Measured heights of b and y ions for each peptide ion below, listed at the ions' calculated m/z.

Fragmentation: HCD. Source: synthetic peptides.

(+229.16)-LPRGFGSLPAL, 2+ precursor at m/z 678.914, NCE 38
132.10 4 y1
203.14 17 y2
300.19 100 y3
343.25 30 b1
400.75 2 b5^2
413.28 3 y4
429.26 3 b6^2
472.78 28 b7^2
529.32 35 b8^2
577.85 31 b9^2
596.41 2 b3
613.37 23 b10^2
944.55 8 b7
1014.57 12 y10
1057.64 17 b8

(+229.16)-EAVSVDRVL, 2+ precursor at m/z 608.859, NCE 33
132.10 3 y1
231.17 10 y2
359.21 32 b1
387.27 83 y3
430.25 17 b2
493.78 100 b7^2
502.30 3 y4
529.32 46 b3
543.31 31 b8^2
601.37 5 y5
616.35 20 b4
688.40 11 y6
715.42 14 b5
787.47 7 y7
830.45 34 b6
858.50 18 y8

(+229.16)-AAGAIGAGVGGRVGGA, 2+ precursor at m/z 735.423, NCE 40
147.08 8 y2
204.10 9 y3
301.21 100 b1
303.17 10 y4
372.24 45 b2
429.27 61 b3
459.27 5 y5
500.30 88 b4
516.29 6 y6
573.31 12 y7
584.34 16 b12^2
613.39 34 b5
662.39 1 b14^2
670.41 31 b6
672.38 4 y8
690.90 3 b15^2
729.40 13 y9
741.45 20 b7
798.47 40 b8
800.44 8 y10
857.46 29 y11
897.54 11 b9
954.56 5 b10
970.54 14 y12
1011.58 4 b11
1041.58 7 y13
1098.60 22 y14
1169.64 26 y15

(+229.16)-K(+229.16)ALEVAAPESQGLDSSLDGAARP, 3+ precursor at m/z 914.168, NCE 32
116.07 1 y1
272.17 3 y2
329.74 2 b2^2
343.21 3 y3
386.28 2 b3^2
450.80 30 b4^2
471.27 33 y5
500.33 39 b5^2
535.85 75 b6^2
571.37 100 b7^2
586.29 6 y6
587.43 4 b1
658.47 4 b2
684.42 16 b9^2
699.38 3 y7
727.93 7 b10^2
771.55 3 b3
786.41 7 y8
791.96 6 b11^2
800.38 20 y16^2
820.47 9 b12^2
835.90 3 y17^2
873.44 26 y9
877.02 2 b13^2
900.59 9 b4
934.53 5 b14^2
988.47 18 y10
999.66 12 b5
1070.70 18 b6
1101.55 5 y11
1135.62 3 b18^2
1141.73 35 b7
1158.57 23 y12
1286.63 4 y13
1373.67 9 y14
1502.71 3 y15
1599.76 13 y16

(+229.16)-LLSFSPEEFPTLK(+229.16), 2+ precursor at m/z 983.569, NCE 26
343.25 32 b1
376.28 52 y1
456.34 62 b2
489.36 17 y2
543.37 37 b3
687.46 84 y4
690.44 51 b4
777.47 100 b5
834.53 37 y5
963.57 18 y6
1003.57 17 b7
1132.61 43 b8
1189.67 99 y8
1276.70 48 y9
1279.68 55 b9
1423.77 24 y10
1477.78 6 b11
1510.80 47 y11
1590.86 27 b12
1623.88 36 y12

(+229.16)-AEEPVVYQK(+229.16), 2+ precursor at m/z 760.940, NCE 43
301.21 57 b1
376.28 56 y1
430.25 100 b2
504.33 36 y2
559.29 97 b3
656.35 47 b4
667.40 56 y3
755.41 60 b5
766.47 26 y4
854.48 35 b6
865.53 5 y5
962.59 28 y6
1017.55 9 b7
1091.63 4 y7
1145.60 3 b8
1220.67 4 y8

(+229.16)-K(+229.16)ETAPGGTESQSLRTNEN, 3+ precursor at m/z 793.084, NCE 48
133.06 7 y1
262.10 2 y2
294.22 17 b1^2
317.15 2 y5^2
358.74 100 b2^2
376.15 2 y3
409.26 83 b3^2
444.78 34 b4^2
477.19 1 y4
493.31 5 b5^2
521.82 20 b6^2
550.33 23 b7^2
587.43 26 b1
600.85 15 b8^2
633.30 6 y5
665.37 16 b9^2
708.89 7 b10^2
716.47 30 b2
746.38 4 y6
772.92 2 b11^2
817.52 18 b3
833.41 9 y7
888.56 13 b4
961.47 3 y8
1048.50 11 y9
1099.65 2 b7
1177.54 3 y10
1278.59 2 y11
1392.64 4 y13
1489.69 4 y14

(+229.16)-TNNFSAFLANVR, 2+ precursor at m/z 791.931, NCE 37
175.12 100 y1
274.19 9 y2
331.22 36 b1
445.26 22 b2
459.27 17 y4
559.30 37 b3
572.35 14 y5
706.37 27 b4
719.42 16 y6
790.46 18 y7
793.40 32 b5
864.44 95 b6
877.49 38 y8
1011.51 84 b7
1024.56 28 y9
1124.59 28 b8
1138.60 21 y10
1195.63 19 b9
1252.64 39 y11
1309.67 22 b10

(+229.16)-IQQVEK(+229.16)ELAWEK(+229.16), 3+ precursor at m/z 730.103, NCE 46
343.25 100 b1
376.28 100 y1
471.31 84 b2
505.32 54 y2
592.87 14 b6^2
599.37 96 b3
657.40 50 b7^2
681.41 6 y7^2
691.40 57 y3
698.44 47 b4
713.94 17 b8^2
749.46 14 b9^2
762.43 44 y4
827.48 51 b5
842.50 11 b10^2
875.52 25 y5
1004.56 17 y6
1184.74 5 b6
1313.78 8 b7

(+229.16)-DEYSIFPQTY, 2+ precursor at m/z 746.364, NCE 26
182.08 2 y1
283.13 8 y2
411.19 1 y3
474.24 2 b2
508.24 29 y4
637.30 4 b3
655.31 6 y5
724.34 9 b4
837.42 37 b5
984.49 100 b6
1209.60 9 b8

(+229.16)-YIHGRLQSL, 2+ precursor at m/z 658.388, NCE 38
110.07 18 imm(H)
393.23 100 b1
428.75 42 b5^2
485.30 24 b6^2
506.32 53 b2
549.32 22 b7^2
592.84 23 b8^2
616.38 8 y5
643.38 36 b3
673.40 29 y6
700.40 20 b4
810.46 72 y7
923.54 49 y8

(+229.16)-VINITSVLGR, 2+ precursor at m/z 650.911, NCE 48
175.12 71 y1
232.14 21 y2
329.24 100 b1
345.22 16 y3
442.32 39 b2
444.29 9 y4
531.32 11 y5
556.37 100 b3
632.37 9 y6
669.45 24 b4
745.46 7 y7
770.50 13 b5
857.53 12 b6
859.50 11 y8
956.60 2 b7
972.58 13 y9

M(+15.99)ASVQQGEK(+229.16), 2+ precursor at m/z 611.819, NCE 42
219.08 100 b2
306.11 16 b3
376.28 48 y1
505.32 13 y2
562.34 58 y3
690.40 25 y4
818.46 11 y5

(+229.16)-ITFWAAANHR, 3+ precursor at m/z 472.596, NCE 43
156.59 1 y2^2
175.12 43 y1
213.61 2 y3^2
249.13 4 y4^2
284.65 4 y5^2
312.18 13 y2
343.25 58 b1
426.22 15 y3
444.30 100 b2
497.26 28 y4
568.30 43 y5
591.37 52 b3
639.33 32 y6
777.45 7 b4
825.41 3 y7
848.49 3 b5